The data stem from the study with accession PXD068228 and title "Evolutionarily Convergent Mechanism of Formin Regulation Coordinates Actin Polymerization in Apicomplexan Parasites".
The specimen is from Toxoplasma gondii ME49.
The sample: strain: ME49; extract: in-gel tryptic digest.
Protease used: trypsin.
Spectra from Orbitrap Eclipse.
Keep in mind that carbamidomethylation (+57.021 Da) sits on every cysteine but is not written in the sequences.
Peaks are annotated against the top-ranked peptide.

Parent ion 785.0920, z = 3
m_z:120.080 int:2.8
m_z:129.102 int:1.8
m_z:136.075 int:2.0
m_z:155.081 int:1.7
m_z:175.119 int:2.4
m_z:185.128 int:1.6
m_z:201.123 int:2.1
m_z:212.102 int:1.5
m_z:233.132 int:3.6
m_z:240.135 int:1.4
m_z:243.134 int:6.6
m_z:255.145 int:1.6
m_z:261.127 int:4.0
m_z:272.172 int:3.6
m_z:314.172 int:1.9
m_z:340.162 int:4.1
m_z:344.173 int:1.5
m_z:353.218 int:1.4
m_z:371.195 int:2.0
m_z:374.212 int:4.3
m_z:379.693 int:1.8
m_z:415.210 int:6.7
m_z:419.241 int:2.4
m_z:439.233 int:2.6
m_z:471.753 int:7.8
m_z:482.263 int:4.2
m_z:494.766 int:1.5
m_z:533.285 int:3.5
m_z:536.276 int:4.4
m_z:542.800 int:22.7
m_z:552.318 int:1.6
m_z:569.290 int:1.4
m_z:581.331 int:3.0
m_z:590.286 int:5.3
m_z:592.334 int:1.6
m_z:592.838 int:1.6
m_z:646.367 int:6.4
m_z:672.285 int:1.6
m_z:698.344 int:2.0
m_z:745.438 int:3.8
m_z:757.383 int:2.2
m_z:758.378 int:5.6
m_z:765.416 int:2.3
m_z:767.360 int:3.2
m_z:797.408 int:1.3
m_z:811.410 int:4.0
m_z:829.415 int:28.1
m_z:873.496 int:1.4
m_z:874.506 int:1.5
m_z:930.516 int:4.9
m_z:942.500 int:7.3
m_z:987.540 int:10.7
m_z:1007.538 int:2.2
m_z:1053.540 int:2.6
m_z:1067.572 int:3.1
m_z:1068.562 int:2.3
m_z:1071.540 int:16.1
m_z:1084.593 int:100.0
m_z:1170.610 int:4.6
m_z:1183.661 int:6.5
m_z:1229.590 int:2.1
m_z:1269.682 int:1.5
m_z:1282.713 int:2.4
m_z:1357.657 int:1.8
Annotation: 1084.59 -> y10, 829.42 -> b8, 542.80 -> y10^2, 1071.54 -> b10, 987.54 -> y9, 942.50 -> b9, 243.13 -> internal-LE, 1183.66 -> y11, 646.37 -> y5, 758.38 -> b7, 590.29 -> b5, 930.52 -> y8, 1170.61 -> b11, 374.21 -> b3, 482.26 -> internal-PAALE, 340.16 -> internal-PGGQ, 261.13 -> b2, 811.41 -> b8-H2O, 745.44 -> y6, 233.13 -> a2, 272.17 -> y2, 533.29 -> y4, 1067.57 -> y10-NH3, 581.33 -> internal-PAALEV, 120.08 -> Imm-F, 1053.54 -> b10-H2O, 439.23 -> internal-PGGQV, 175.12 -> y1, 419.24 -> y3, 765.42 -> b8-CH4SO, 1007.54 -> b10-CH4SO, 314.17 -> internal-ALE, 155.08 -> internal-PG, 592.84 -> y11^2 M+1, 592.33 -> y11^2, 185.13 -> internal-AL, 255.15 -> y2-NH3, 552.32 -> internal-PGGQVL, 1269.68 -> b12, 212.10 -> internal-PGG, 874.51 -> y7 M+1, 873.50 -> y7, 240.14 -> internal-PAA, 353.22 -> internal-PAAL
Candidate: M[+15.9949]LLTDPAALEVVPGGQVLNFPR
How sure: confident, 99%
Mods: oxidation on M1
Formula: C106H173N27O31S
Error: +1.3 ppm
Intensity explained: 85%
Bonds covered: 18 of 21
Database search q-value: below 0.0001
Protein: Transmembrane protein (TGME49_245610, S8G007)
Position in protein: 737-758
Protein's organism: Toxoplasma gondii
Neutral mass: 2352.254 Da